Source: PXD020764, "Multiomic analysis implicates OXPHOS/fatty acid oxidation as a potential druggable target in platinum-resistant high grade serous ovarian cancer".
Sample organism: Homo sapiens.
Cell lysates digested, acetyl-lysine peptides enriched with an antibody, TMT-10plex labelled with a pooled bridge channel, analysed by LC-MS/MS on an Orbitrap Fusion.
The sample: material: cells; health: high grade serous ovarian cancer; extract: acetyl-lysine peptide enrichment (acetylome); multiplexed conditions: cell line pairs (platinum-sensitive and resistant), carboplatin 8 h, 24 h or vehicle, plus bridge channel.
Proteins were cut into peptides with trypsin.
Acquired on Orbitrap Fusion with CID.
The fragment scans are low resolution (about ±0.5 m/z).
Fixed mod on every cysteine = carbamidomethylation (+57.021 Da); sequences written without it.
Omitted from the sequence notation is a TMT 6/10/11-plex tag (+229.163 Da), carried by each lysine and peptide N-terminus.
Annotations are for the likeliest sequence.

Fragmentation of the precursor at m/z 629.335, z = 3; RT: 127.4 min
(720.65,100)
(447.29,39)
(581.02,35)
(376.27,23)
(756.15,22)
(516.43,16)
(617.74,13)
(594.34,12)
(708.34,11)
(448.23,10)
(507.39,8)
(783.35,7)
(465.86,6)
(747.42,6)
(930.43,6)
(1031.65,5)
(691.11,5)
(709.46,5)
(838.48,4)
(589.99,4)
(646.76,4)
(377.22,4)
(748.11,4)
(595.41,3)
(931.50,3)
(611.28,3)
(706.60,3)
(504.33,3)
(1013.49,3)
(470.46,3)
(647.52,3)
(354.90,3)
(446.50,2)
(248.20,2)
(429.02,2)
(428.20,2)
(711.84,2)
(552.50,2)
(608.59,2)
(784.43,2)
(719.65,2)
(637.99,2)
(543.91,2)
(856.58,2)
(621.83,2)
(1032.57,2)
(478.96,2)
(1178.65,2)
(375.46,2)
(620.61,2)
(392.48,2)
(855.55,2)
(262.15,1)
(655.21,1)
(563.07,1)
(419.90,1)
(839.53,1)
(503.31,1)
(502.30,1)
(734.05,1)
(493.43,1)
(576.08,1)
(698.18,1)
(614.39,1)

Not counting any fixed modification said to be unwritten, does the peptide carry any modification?
No, nothing to report.

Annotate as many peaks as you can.
| m/z | ion |
|---|---|
| 376.27 | y(1) |
| 377.22 | y(1) iso1 |
| 428.20 | y(5)^2 |
| 447.29 | y(2) |
| 448.23 | y(2) iso1 |
| 465.86 | b(5)^2 |
| 507.39 | b(6)-H2O^2 |
| 516.43 | b(6)^2 |
| 552.50 | y(7)^2 |
| 581.02 | b(7)-H2O^2 |
| 589.99 | b(7)^2 |
| 594.34 | y(3) |
| 595.41 | y(3) iso1 |
| 646.76 | b(8)^2 |
| 708.34 | y(4) |
| 709.46 | y(4) iso1 |
| 720.65 | b(9)^2 |
| 756.15 | b(10)^2 |
| 783.35 | b(4) |
| 784.43 | b(4) iso1 |
| 838.48 | y(5)-NH3 |
| 839.53 | y(5)-NH3 iso1 |
| 930.43 | b(5) |
| 931.50 | b(5) iso1 |
| 1013.49 | b(6)-H2O |

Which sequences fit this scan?
  DFYQFTFNFAK: 0.99